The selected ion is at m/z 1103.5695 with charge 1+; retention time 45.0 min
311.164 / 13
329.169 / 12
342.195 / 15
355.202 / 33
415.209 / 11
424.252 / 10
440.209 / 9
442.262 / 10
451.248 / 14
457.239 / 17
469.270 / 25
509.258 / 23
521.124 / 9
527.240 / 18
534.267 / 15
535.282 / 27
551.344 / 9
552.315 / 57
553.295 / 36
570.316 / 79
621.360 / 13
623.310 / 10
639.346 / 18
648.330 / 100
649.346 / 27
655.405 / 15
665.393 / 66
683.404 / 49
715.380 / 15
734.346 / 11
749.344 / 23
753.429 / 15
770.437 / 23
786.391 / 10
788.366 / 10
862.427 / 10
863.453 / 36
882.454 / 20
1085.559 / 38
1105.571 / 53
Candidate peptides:
1. QIINTISEW 99%
Modified residues: none; Elemental formula: C50H78N12O16; Monoisotopic mass: 1102.5659 Da; Precursor error: -3.3 ppm; Bond coverage: 6 of 8; From protein: EPM2A-interacting protein 1 (EPM2AIP1, Q7L775); Position in protein: 296-304; Protein's organism: Homo sapiens; Observed mass: 1102.562 Da
Assigned peaks:
311.164 / 13 "none"
329.169 / 12 "none"
342.195 / 15 "none"
355.202 / 33 "none"
415.209 / 11 "none"
424.252 / 10 "none"
440.209 / 9 "none"
442.262 / 10 "int(IINT)"
451.248 / 14 "none"
457.239 / 17 "none"
469.270 / 25 "b4"
509.258 / 23 "none"
521.124 / 9 "none"
527.240 / 18 "none"
534.267 / 15 "none"
535.282 / 27 "none"
551.344 / 9 "none"
552.315 / 57 "b5-H2O"
553.295 / 36 "b5-NH3"
570.316 / 79 "b5"
621.360 / 13 "none"
623.310 / 10 "none"
639.346 / 18 "none"
648.330 / 100 "none"
649.346 / 27 "none"
655.405 / 15 "a6"
665.393 / 66 "b6-H2O"
683.404 / 49 "b6"
715.380 / 15 "none"
734.346 / 11 "none"
749.344 / 23 "y6"
753.429 / 15 "none"
770.437 / 23 "b7"
786.391 / 10 "none"
788.366 / 10 "none"
862.427 / 10 "y7"
863.453 / 36 "none"
882.454 / 20 "b8-NH3"
1085.559 / 38 "precursor-H2O"
1105.571 / 53 "none"

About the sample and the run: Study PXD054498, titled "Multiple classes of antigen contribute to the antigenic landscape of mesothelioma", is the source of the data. Sample origin: Homo sapiens. The sample: material: pleural effusion cells; clinical group: epithelioid malignant pleural mesothelioma; extract: HLA class I peptides (W6/32 immunoprecipitation). Digestion: none; peptides measured without protease treatment. For these measurements the instrument was Bruker Daltonics timsTOF series.